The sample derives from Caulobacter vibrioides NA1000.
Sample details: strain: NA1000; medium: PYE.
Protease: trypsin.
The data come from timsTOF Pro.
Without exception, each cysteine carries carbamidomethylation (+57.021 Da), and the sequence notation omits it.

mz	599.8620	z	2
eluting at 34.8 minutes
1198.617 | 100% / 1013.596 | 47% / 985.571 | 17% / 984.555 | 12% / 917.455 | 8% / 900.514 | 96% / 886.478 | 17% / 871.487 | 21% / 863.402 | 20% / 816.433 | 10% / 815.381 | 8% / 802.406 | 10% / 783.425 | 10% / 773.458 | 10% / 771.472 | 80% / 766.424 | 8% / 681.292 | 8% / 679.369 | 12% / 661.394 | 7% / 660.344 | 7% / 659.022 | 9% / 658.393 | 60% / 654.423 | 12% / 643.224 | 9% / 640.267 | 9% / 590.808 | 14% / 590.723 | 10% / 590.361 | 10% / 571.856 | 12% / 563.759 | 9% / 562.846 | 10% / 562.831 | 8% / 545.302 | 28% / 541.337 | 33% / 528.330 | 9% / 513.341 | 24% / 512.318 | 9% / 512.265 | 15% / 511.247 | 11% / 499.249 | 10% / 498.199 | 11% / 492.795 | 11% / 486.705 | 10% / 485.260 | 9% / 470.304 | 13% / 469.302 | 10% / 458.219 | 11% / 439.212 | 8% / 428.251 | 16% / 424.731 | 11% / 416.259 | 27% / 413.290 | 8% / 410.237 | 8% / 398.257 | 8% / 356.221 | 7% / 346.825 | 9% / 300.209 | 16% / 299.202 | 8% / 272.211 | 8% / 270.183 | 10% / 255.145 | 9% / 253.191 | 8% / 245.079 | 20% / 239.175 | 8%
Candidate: GKIEILEQLR - 99%
Modifications: none
Theoretical neutral mass: 1197.7081 Da
Precursor mass error: +1.1 ppm
Bonds covered: 6 of 9
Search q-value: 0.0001
Protein's organism: Caulobacter vibrioides
Order taken from the database: G1-K2, Q8-R10
Fragment matches:
1198.617 | 100% unassigned / 1013.596 | 47% y8 / 985.571 | 17% unassigned / 984.555 | 12% unassigned / 917.455 | 8% unassigned / 900.514 | 96% y7 / 886.478 | 17% unassigned / 871.487 | 21% unassigned / 863.402 | 20% unassigned / 816.433 | 10% unassigned / 815.381 | 8% unassigned / 802.406 | 10% unassigned / 783.425 | 10% unassigned / 773.458 | 10% unassigned / 771.472 | 80% y6 / 766.424 | 8% b7-NH3 / 681.292 | 8% unassigned / 679.369 | 12% unassigned / 661.394 | 7% unassigned / 660.344 | 7% unassigned / 659.022 | 9% unassigned / 658.393 | 60% y5 / 654.423 | 12% b6 / 643.224 | 9% unassigned / 640.267 | 9% unassigned / 590.808 | 14% unassigned / 590.723 | 10% unassigned / 590.361 | 10% unassigned / 571.856 | 12% unassigned / 563.759 | 9% unassigned / 562.846 | 10% unassigned / 562.831 | 8% y9-NH3++ / 545.302 | 28% y4 / 541.337 | 33% b5 / 528.330 | 9% unassigned / 513.341 | 24% a5 / 512.318 | 9% unassigned / 512.265 | 15% unassigned / 511.247 | 11% unassigned / 499.249 | 10% unassigned / 498.199 | 11% unassigned / 492.795 | 11% unassigned / 486.705 | 10% unassigned / 485.260 | 9% int EILE / 470.304 | 13% unassigned / 469.302 | 10% int IEIL / 458.219 | 11% unassigned / 439.212 | 8% unassigned / 428.251 | 16% b4 / 424.731 | 11% unassigned / 416.259 | 27% y3 / 413.290 | 8% unassigned / 410.237 | 8% b4-H2O / 398.257 | 8% unassigned / 356.221 | 7% unassigned / 346.825 | 9% unassigned / 300.209 | 16% unassigned / 299.202 | 8% b3 / 272.211 | 8% unassigned / 270.183 | 10% unassigned / 255.145 | 9% unassigned / 253.191 | 8% unassigned / 245.079 | 20% unassigned / 239.175 | 8% unassigned